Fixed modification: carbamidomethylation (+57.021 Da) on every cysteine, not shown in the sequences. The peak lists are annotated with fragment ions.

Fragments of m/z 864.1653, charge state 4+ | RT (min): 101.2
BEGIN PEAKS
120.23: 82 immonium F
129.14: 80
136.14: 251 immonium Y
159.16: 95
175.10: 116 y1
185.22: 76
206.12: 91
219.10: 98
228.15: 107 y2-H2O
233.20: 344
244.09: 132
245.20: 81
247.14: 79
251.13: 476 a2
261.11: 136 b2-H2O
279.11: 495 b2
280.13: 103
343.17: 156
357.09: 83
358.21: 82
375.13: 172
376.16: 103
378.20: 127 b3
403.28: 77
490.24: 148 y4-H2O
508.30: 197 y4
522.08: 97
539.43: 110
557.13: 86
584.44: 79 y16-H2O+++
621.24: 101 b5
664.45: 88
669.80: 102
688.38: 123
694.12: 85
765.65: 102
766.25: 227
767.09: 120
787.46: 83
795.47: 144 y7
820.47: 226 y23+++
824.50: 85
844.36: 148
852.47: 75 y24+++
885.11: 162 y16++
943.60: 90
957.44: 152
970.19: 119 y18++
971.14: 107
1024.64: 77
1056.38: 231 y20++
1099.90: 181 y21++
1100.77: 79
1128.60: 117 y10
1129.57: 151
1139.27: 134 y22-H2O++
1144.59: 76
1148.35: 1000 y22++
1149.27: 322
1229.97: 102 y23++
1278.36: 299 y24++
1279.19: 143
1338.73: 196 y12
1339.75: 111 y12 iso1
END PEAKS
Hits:
  MFVQDMFPYPSGDGLHVGHPLGYIATDVYAR, 99%
PTMs: none; Molecular formula: C159H229N39O44S2; Calculated mass: 3452.6322 Da; Precursor error: -0.0 ppm; Explained intensity: 55%; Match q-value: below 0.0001; From protein: Leucine--tRNA ligase (leuS, A0R7H5); Protein positions: 64-94; Organism: Mycolicibacterium smegmatis

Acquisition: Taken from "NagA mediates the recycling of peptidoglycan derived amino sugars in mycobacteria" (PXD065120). The analysed material came from Mycolicibacterium smegmatis. Sample conditions: material: whole cells; medium: Middlebrook 7H9; time: mid-exponential phase (OD600 0.8); genotype: wild type. The protein sample was treated with trypsin for digestion. Instrument = Orbitrap Fusion. Expect fragment mass errors of up to 0.5 m/z.